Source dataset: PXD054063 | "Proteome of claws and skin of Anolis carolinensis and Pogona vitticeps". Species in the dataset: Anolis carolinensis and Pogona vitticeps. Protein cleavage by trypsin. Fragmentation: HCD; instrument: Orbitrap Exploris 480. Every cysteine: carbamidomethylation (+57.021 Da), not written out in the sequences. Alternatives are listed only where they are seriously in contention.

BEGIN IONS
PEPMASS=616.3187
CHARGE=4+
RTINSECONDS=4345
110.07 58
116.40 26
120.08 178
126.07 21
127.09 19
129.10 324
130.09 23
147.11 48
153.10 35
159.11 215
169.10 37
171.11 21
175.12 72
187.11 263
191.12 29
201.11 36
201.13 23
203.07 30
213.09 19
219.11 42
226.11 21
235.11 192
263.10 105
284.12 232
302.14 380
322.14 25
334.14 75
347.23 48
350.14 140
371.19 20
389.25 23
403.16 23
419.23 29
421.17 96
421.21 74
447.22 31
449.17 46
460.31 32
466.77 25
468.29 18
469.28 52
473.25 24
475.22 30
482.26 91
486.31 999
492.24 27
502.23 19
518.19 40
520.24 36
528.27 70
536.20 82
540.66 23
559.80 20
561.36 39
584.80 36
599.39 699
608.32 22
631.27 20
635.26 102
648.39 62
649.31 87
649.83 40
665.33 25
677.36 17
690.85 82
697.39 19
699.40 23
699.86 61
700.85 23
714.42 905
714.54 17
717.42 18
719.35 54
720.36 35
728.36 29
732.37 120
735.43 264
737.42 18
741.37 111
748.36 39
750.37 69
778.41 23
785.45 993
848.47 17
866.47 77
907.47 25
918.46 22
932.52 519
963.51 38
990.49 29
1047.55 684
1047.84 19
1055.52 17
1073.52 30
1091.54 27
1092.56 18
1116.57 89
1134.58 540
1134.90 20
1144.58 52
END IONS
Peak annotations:
m/z 147.11: y1+ +K
m/z 347.23: y3+ +SI
m/z 460.31: y4+ +L
m/z 561.36: y5+ +T
m/z 648.39: y6+ +S
m/z 735.43: y7+ +S
m/z 866.47: y8+ +M
m/z 963.51: y9+ +P
m/z 482.26: y9++
m/z 263.10: b2+ +DF
m/z 918.46: b8+
m/z 1055.52: b9+ +H
m/z 528.27: b9++
m/z 584.80: b10++ +I
m/z 699.86: b12++ +ET
m/z 750.37: b13++ +T
m/z 129.10: y1-H2O+
m/z 130.09: y1-NH3+
m/z 717.42: y7-H2O+
m/z 473.25: y9-H2O++
m/z 1047.55: y10-NH3+
m/z 690.85: b12-H2O++
m/z 741.37: b13-H2O++
m/z 235.11: a2+
m/z 110.07: immonium H
m/z 120.08: immonium F
First choice: DFKPSETIHIETTPMSSTLSIK
ID confidence: 0.99
Runners-up: -
Formula: C108H176N26O37S | Monoisotopic mass: 2461.2410 Da | Protein's organism: Pogona vitticeps | Residues the ladder does not order: D1-F2, K3-I8, E11-T12, S20-I21